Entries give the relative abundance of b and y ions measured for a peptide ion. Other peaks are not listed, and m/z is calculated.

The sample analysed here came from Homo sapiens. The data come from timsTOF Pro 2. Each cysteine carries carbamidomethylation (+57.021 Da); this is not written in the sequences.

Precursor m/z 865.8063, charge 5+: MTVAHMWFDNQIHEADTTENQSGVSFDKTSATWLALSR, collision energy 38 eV
375.235 599 y3
446.272 799 y4
540.260 509 b5
559.356 470 y5
671.300 689 b6
745.436 819 y6
791.915 480 y14^2
841.449 909 y15^2
846.483 849 y7
857.380 729 b7
869.960 260 y16^2
870.885 649 b14^2
913.476 999 y17^2
917.520 509 y8
963.917 859 b16^2
1004.552 450 y9
1064.964 679 b18^2
1105.600 230 y10
1129.486 599 b19^2
1233.695 509 y11
1250.536 509 b21^2

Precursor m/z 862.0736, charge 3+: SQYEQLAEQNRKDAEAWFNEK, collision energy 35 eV
216.098 527 b2
379.161 472 b3
390.198 645 y3
508.204 481 b4
537.267 672 y4
636.262 826 b5
674.318 636 b11^2
697.347 336 y11^2
749.346 681 b6
794.383 618 y6
795.879 581 b13^2
882.919 718 y14^2
895.919 581 b15^2
918.437 917 y15^2
931.437 954 b16^2
949.426 599 b8
974.979 972 y16^2
994.463 372 y8
1024.477 981 b17^2
1039.009 699 y17^2
1098.011 772 b18^2
1103.530 554 y18^2
1109.490 245 y9
1185.062 999 y19^2

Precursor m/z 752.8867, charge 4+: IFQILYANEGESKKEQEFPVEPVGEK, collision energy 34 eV
261.160 349 b2
333.177 322 y3
389.218 797 b3
427.735 486 y8^2
432.245 611 y4
501.269 49 y9^2
502.302 420 b4
529.298 999 y5
615.386 262 b5
658.341 410 y6
757.409 55 y7
758.388 268 y13^2
854.462 480 y8
865.952 382 y15^2
930.473 60 y16^2
958.984 355 y17^2
1001.530 98 y9
1023.505 142 y18^2
1078.039 442 b18^2
1080.526 333 y19^2
1116.045 344 y20^2
1130.573 207 y10
1197.577 442 y21^2
1254.119 246 y22^2
1258.631 257 y11
1310.661 273 y23^2
1387.674 355 y12

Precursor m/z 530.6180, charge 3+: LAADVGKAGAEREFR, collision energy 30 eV
322.187 391 y2
371.193 33 b4
451.230 215 y3
468.238 192 y8^2
470.261 97 b5
532.286 169 y9^2
560.797 999 y10^2
610.331 977 y11^2
667.844 490 y12^2
703.363 626 y13^2
736.374 17 y5
738.881 428 y14^2
807.411 65 y6
864.432 142 y7
935.469 257 y8
1063.564 152 y9
1120.586 292 y10

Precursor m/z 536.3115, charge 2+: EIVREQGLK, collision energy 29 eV
317.218 672 y3
445.277 884 y4
498.303 538 b4
574.320 346 y5
627.346 327 b5
730.421 147 y6
755.405 352 b6
812.426 999 b7
829.489 135 y7
925.510 314 b8
942.573 333 y8

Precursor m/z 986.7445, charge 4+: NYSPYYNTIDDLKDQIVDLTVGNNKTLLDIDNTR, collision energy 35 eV
278.114 757 b2
365.146 679 b3
737.386 999 y13^2
786.921 882 y14^2
846.432 562 y7
951.500 417 y17^2
972.455 805 b16^2
1001.034 572 y18^2
1003.416 97 b8
1060.563 398 y9
1179.119 504 y21^2

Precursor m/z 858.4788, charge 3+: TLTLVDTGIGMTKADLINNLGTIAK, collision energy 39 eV
215.139 620 b2
316.187 627 b3
331.234 642 y3
429.271 700 b4
432.282 635 y4
489.303 999 y5
528.339 146 b5
602.387 277 y6
621.856 408 y12^2
643.366 372 b6
666.366 452 b13^2
685.904 547 y13^2
716.430 299 y7
736.428 532 y14^2
744.414 394 b7
759.398 868 b15^2
801.435 350 b8
801.948 649 y15^2
830.459 685 y16^2
830.473 860 y8
887.001 445 y17^2
915.511 438 y18^2
943.557 306 y9
966.035 474 y19^2
971.541 262 b10
1023.549 882 y20^2
1056.641 496 y10
1073.083 532 y21^2
1102.581 292 b11
1129.625 467 y22^2
1171.668 343 y11
1180.149 489 y23^2
1370.800 80 y13

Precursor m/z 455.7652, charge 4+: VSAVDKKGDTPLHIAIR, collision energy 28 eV
359.240 999 y3
361.737 616 y6^2
410.264 598 y7^2
460.787 580 y8^2
472.324 839 y4
501.267 562 b10^2
518.301 589 y9^2
546.812 571 y10^2
609.383 901 y5
610.859 89 y11^2
722.467 606 y6
731.407 366 b14^2
819.520 892 y7
920.568 419 y8
1035.595 490 y9
1092.616 330 y10

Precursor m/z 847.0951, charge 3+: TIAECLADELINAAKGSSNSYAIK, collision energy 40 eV
215.139 439 b2
260.197 410 y2
415.219 474 b4
494.297 172 y4
527.780 410 y10^2
575.249 331 b5
655.839 223 y13^2
688.333 266 b6
695.372 345 y6
712.381 661 y14^2
759.371 417 b7
768.923 568 y15^2
782.404 359 y7
833.444 439 y16^2
869.436 848 y8
890.957 999 y17^2
926.458 510 y9
926.476 525 y18^2
983.018 726 y19^2
1023.494 374 b20^2
1054.553 597 y10
1063.033 560 y20^2
1125.590 402 y11
1127.555 453 y21^2
1163.073 841 y22^2
1310.670 208 y13

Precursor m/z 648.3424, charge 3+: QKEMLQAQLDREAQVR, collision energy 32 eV
379.717 376 y6^2
386.203 610 b3
473.283 506 y4
557.802 578 y9^2
593.300 655 b10^2
593.320 655 y10^2
602.326 272 y5
630.328 324 b5
657.350 649 y11^2
713.892 415 y12^2
758.427 350 y6
779.412 513 y13^2
835.420 370 b14^2
843.933 999 y14^2
907.981 422 y15^2

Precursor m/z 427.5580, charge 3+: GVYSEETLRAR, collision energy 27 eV
246.156 148 y2
308.698 150 y5^2
373.219 202 y6^2
437.741 316 y7^2
481.257 397 y8^2
515.341 36 y4
518.259 162 b9^2
553.777 294 b10^2
562.788 999 y9^2
616.389 34 y5
745.432 164 y6
874.474 92 y7
879.409 114 b8
961.506 76 y8